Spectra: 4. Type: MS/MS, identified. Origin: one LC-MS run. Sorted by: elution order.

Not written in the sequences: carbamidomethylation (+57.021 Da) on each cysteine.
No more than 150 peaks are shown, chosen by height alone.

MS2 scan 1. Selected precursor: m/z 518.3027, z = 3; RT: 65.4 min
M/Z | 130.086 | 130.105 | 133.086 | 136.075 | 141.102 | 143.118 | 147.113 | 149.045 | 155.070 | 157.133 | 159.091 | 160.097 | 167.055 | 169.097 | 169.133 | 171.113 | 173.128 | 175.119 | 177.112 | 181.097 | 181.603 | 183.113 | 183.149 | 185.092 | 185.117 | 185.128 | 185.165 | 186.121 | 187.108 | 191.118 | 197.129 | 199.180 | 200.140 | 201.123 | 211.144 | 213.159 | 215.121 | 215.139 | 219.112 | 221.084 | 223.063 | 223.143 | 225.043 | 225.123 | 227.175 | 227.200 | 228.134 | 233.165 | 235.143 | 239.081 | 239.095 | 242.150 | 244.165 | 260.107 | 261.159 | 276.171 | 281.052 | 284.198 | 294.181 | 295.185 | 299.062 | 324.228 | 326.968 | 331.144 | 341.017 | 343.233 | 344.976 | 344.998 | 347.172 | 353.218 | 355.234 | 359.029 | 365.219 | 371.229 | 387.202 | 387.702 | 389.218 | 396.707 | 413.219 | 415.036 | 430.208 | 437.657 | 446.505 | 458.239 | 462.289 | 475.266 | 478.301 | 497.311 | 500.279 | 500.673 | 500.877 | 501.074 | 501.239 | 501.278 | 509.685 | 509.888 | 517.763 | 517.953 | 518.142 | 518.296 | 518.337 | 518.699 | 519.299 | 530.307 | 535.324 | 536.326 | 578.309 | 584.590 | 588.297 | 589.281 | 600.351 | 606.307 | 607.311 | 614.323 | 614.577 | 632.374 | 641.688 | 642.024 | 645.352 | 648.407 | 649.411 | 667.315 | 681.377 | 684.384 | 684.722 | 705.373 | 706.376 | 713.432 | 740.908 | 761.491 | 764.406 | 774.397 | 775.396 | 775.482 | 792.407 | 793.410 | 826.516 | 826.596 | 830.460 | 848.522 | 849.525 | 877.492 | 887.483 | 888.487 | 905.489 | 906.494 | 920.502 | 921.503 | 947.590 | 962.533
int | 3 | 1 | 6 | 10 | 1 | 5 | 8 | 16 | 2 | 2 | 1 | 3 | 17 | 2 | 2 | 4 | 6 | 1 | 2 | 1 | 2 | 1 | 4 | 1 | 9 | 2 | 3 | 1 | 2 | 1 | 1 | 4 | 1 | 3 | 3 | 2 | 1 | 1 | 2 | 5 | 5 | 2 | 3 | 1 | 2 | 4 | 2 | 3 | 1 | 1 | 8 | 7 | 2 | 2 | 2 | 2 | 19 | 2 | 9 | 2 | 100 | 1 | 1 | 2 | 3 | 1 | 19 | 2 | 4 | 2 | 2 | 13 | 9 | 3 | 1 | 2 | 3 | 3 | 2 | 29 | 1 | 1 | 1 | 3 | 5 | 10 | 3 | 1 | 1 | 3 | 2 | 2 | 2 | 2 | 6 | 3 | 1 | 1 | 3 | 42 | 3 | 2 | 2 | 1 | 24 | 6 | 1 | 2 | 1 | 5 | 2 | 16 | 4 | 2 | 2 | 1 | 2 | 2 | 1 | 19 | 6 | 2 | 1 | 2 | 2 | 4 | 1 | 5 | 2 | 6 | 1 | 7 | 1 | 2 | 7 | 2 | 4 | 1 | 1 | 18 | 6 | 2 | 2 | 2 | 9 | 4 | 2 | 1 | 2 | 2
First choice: KFAQMVSLIGIAFK, probability 99%
Ion assignments: y1-NH3 = 130.086, y1 = 147.113, y3++ = 183.113, internal-GIA = 242.150, b2 = 276.171, internal-LIG = 284.198, y2 = 294.181, y2 isotope = 295.185, internal-AQM = 331.144, internal-FAQ = 347.172, internal-IGIA = 355.234, y3 = 365.219, internal-SLIG = 371.229, b7-H2O++ = 387.702, internal-GIAF = 389.218, b7++ = 396.707, internal-AQMV = 430.208, b4-NH3 = 458.239, b4 = 475.266, y4 = 478.301, b9-NH3++ = 501.278, y5 = 535.324, y5 isotope = 536.326, a5 = 578.309, b5-H2O = 588.297, b5-NH3 = 589.281, b5 = 606.307, b5 isotope = 607.311, y6 = 648.407, y6 isotope = 649.411, b6 = 705.373, b6 isotope = 706.376, y7 = 761.491, a7 = 764.406, b7-H2O = 774.397, b7-H2O isotope = 775.396, b7 = 792.407, b7 isotope = 793.410, y8 = 848.522, y8 isotope = 849.525, a8 = 877.492, b8-H2O = 887.483, b8-H2O isotope = 888.487, b8 = 905.489, b8 isotope = 906.494, y9 = 947.590

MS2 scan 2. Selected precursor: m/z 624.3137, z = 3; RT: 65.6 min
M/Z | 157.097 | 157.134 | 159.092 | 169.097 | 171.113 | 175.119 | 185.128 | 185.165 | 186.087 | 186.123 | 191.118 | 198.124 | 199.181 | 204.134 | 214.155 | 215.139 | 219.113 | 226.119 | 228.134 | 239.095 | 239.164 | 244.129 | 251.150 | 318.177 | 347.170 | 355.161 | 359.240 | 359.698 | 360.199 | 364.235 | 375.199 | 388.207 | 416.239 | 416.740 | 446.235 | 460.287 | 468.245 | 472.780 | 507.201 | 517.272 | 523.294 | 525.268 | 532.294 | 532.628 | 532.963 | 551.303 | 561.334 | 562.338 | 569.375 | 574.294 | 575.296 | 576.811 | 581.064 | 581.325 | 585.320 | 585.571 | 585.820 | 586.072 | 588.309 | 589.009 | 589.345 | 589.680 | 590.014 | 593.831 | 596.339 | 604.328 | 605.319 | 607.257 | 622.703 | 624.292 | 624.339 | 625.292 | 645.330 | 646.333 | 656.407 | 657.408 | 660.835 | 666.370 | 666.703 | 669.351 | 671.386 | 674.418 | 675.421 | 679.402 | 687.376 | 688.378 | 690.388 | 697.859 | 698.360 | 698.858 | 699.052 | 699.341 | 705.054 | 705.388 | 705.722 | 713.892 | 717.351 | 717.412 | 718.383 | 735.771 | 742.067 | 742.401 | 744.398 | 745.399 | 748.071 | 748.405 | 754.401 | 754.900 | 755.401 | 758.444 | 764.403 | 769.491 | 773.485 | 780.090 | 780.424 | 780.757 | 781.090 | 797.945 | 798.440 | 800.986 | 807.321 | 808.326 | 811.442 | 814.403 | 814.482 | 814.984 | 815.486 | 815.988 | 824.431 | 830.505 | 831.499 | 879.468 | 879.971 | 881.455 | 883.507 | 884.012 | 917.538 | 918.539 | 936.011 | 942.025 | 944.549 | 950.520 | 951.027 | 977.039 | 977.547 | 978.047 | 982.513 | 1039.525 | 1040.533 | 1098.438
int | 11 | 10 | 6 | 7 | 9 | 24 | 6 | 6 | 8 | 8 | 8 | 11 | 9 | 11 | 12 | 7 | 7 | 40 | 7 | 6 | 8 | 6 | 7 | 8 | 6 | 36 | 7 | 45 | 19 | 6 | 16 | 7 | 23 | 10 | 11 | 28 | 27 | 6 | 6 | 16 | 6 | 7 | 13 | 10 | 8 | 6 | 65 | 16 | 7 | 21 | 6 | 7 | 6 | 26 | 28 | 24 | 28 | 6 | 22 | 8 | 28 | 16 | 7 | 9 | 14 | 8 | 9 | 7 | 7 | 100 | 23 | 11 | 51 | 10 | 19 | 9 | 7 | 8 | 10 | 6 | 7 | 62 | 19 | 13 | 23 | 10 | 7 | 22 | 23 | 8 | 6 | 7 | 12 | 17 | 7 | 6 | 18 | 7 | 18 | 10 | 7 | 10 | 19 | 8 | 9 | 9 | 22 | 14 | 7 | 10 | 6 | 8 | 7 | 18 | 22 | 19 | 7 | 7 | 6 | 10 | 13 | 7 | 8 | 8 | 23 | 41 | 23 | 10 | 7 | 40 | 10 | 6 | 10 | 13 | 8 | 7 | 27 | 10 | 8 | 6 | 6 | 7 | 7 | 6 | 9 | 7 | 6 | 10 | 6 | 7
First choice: FAQCWNFSGVLTTIAR, probability 99%
Ion assignments: immonium W = 159.092, y1 = 175.119, a2 = 191.118, b2 = 219.113, internal-SGV-H2O = 226.119, internal-SGV = 244.129, b3 = 347.170, y3 = 359.240, y4 = 460.287, b4 = 507.201, y5 = 561.334, y5 isotope = 562.338, y6-H2O = 656.407, y6-H2O isotope = 657.408, y6 = 674.418, y6 isotope = 675.421, y7 = 773.485, b6 = 807.321, b6 isotope = 808.326, y8 = 830.505, y9 = 917.538, y9 isotope = 918.539, b9 = 1098.438

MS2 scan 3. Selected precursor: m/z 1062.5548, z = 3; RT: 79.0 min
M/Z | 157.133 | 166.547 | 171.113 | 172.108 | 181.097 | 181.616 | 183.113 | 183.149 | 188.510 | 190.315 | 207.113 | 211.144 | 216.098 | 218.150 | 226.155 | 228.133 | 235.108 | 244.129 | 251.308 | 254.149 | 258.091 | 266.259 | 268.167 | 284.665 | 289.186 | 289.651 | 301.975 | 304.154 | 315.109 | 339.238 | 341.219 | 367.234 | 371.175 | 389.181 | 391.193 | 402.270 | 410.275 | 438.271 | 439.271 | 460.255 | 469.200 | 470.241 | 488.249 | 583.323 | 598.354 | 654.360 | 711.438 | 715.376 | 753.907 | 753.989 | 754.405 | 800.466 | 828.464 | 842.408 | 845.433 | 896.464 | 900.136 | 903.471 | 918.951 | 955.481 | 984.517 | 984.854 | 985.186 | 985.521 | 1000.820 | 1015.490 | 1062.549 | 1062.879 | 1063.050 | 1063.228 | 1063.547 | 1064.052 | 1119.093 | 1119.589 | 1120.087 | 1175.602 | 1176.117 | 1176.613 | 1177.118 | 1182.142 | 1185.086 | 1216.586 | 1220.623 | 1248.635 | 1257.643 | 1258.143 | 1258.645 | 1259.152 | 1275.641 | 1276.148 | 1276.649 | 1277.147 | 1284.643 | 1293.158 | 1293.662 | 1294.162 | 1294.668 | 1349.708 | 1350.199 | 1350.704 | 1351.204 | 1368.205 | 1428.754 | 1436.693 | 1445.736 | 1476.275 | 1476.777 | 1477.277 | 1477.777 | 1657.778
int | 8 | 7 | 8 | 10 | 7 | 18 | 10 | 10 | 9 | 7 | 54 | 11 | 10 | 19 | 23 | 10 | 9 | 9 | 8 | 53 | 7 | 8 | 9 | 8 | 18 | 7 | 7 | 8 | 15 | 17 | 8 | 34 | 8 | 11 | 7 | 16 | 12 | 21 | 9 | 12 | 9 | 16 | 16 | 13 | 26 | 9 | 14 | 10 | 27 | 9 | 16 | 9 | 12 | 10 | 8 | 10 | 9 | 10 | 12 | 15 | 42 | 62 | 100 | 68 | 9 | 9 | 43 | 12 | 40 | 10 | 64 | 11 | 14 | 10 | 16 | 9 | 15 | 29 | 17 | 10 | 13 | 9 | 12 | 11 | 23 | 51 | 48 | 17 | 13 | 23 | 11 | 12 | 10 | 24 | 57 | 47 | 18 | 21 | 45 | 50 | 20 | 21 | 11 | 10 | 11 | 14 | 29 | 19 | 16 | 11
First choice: SFPGVLAYNISKMGVDQFTRCVALELAAK, probability 90%
Ion assignments: a2 = 207.113, y2 = 218.150, b2 = 235.108, internal-PGV = 254.149, y3 = 289.186, internal-GVLA = 341.219, internal-PGVL = 367.234, b4-H2O = 371.175, b4 = 389.181, y4 = 402.270, internal-PGVLA = 438.271, internal-PGVLA isotope = 439.271, a5 = 460.255, b5-H2O = 470.241, b5 = 488.249, b6-H2O = 583.323, b7-H2O = 654.360, y13++ = 753.907, y13++ isotope = 754.405, y27+++ = 984.517, y27+++ isotope = 984.854, y27+++ 2nd isotope = 985.186, y27+++ 3rd isotope = 985.521, precursor+++ = 1062.549, precursor+++ isotope = 1062.879, y20++ = 1119.093, y20++ isotope = 1119.589, y20++ 2nd isotope = 1120.087, y21++ = 1176.117, y21++ isotope = 1176.613, y21++ 2nd isotope = 1177.118, y22-H2O++ = 1248.635, y22++ = 1257.643, y22++ isotope = 1258.143, y22++ 2nd isotope = 1258.645, y22++ 3rd isotope = 1259.152, y23-NH3++ = 1284.643, y23++ = 1293.158, y23++ isotope = 1293.662, y23++ 2nd isotope = 1294.162, y23++ 3rd isotope = 1294.668, y24++ = 1349.708, y24++ isotope = 1350.199, y24++ 2nd isotope = 1350.704, y24++ 3rd isotope = 1351.204, y27++ = 1476.275, y27++ isotope = 1476.777, y27++ 2nd isotope = 1477.277, y27++ 3rd isotope = 1477.777

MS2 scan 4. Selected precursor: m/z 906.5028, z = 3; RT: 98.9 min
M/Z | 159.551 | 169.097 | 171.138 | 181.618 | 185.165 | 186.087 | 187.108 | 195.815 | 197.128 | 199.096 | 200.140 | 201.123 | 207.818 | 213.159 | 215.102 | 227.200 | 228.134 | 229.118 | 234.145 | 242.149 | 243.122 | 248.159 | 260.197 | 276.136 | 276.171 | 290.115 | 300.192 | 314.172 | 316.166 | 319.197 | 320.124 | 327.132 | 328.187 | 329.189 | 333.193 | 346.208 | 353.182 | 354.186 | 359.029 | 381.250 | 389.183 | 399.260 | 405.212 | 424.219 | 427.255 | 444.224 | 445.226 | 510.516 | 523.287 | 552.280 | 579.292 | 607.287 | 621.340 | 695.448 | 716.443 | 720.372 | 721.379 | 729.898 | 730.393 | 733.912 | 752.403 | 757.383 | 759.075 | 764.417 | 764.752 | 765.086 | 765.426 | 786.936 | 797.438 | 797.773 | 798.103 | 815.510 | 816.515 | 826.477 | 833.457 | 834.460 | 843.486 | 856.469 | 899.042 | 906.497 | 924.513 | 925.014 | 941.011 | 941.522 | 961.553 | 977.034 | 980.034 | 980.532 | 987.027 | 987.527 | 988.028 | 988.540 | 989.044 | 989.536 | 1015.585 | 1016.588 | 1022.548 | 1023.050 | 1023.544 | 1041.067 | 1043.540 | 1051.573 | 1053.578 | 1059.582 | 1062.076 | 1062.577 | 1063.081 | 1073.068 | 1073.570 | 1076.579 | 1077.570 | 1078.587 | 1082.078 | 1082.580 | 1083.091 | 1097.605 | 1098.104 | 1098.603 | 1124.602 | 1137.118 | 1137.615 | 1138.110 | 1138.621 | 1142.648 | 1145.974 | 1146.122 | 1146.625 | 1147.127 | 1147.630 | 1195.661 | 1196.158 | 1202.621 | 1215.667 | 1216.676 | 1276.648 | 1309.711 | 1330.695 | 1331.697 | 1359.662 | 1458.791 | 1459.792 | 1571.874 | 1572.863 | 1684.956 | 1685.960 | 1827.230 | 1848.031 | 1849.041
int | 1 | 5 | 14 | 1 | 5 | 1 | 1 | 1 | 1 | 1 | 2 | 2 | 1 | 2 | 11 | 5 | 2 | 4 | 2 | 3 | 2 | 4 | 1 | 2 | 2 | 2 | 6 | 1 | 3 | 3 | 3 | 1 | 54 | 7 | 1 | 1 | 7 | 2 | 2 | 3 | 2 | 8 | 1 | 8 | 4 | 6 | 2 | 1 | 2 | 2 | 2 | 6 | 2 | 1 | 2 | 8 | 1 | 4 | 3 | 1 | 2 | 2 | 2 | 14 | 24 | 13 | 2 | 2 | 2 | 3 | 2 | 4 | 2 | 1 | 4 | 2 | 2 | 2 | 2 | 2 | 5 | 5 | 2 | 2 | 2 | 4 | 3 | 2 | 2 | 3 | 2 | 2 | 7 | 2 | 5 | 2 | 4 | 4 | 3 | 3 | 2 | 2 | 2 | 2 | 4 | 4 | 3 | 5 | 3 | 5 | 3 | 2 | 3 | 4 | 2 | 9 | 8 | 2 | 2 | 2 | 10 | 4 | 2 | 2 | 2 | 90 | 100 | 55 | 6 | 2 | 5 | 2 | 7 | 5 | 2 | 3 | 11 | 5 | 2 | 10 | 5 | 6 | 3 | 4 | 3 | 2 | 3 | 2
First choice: VDLVPAFQYLLKDAEAEVRAAVATK, probability 99%
Ion assignments: internal-PA = 169.097, internal-LV-CO = 185.165, a2 = 187.108, internal-VP = 197.128, y4-NH3++ = 201.123, internal-LV = 213.159, b2 = 215.102, internal-DL = 229.118, internal-AAV = 242.149, y2 = 248.159, internal-FQ = 276.136, a3 = 300.192, internal-PAF = 316.166, y3 = 319.197, b3 = 328.187, b3 isotope = 329.189, internal-LVPA = 381.250, a4 = 399.260, internal-QYL = 405.212, b4 = 427.255, internal-PAFQ = 444.224, internal-PAFQ isotope = 445.226, internal-FQYL = 552.280, internal-PAFQY = 607.287, y7 = 716.443, internal-PAFQYL = 720.372, internal-PAFQYL isotope = 721.379, y14++ = 729.898, y22+++ = 797.438, y22+++ isotope = 797.773, y22+++ 2nd isotope = 798.103, y8 = 815.510, y8 isotope = 816.515, precursor+++ = 906.497, y17++ = 924.513, y17++ isotope = 925.014, y18-NH3++ = 980.034, y18-NH3++ isotope = 980.532, y10 = 1015.585, y10 isotope = 1016.588, y19++ = 1062.076, y19++ isotope = 1062.577, y19++ 2nd isotope = 1063.081, y20++ = 1097.605, y20++ isotope = 1098.104, y20++ 2nd isotope = 1098.603, y21-H2O++ = 1137.118, y21-NH3++ = 1137.615, y21-NH3++ isotope = 1138.110, y21-NH3++ 2nd isotope = 1138.621, y21++ = 1146.122, y21++ isotope = 1146.625, y21++ 2nd isotope = 1147.127, y21++ 3rd isotope = 1147.630, y22++ = 1195.661, y22++ isotope = 1196.158, y12 = 1215.667, y12 isotope = 1216.676, y24++ = 1309.711, y13 = 1330.695, y13 isotope = 1331.697, y14 = 1458.791, y14 isotope = 1459.792, y15 = 1571.874, y16 = 1684.956, y16 isotope = 1685.960, y17 = 1848.031, y17 isotope = 1849.041

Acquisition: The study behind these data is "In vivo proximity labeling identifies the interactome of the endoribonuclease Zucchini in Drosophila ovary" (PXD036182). The sample was prepared from Drosophila melanogaster. The peptides result from digestion with trypsin. The instrument in this experiment was Orbitrap Eclipse; ions were fragmented by HCD.